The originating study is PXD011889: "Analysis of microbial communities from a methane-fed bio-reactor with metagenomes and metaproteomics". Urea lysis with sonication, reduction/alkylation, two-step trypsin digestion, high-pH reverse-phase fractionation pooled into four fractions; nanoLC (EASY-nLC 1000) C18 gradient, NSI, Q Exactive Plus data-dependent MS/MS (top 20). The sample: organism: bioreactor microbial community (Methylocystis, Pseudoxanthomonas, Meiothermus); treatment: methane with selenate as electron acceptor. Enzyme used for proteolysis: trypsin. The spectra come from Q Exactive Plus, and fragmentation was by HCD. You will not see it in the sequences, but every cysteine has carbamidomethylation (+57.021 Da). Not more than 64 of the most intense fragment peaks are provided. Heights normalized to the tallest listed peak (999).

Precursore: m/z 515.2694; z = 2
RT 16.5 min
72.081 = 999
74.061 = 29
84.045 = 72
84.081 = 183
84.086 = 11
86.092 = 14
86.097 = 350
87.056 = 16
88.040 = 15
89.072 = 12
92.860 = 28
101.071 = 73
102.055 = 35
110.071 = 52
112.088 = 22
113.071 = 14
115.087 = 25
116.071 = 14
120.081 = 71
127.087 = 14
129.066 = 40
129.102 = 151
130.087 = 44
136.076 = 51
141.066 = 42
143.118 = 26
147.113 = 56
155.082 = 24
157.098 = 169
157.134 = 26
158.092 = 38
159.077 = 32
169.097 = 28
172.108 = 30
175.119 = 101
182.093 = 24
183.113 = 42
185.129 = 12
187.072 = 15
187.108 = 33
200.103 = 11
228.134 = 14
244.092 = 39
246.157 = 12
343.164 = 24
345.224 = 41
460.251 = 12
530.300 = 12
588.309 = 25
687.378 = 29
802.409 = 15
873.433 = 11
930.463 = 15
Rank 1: VGADVQDVAR
Confidence: 0.99
Other contenders: none in contention
Mods: none; Calculated monoisotopic mass: 1028.5251 Da; Precursor mass error: -0.8 ppm; Measured neutral mass: 1028.524 Da; Order not fixed by the main ion series: none
Matched peaks:
V immonium 72.081
Q-NH3 immonium 84.045
D immonium 88.040
Q immonium 101.071
R-NH3 immonium 112.088
int GA 129.066
a2 129.102
b2 157.098
y1-NH3 158.092
int AD-CO 159.077
y1 175.119
int AD 187.072
b3 228.134
int QD 244.092
y2 246.157
b4 343.164
y3 345.224
y4 460.251
y5 588.309
y6 687.378
y7 802.409
y8 873.433
y9 930.463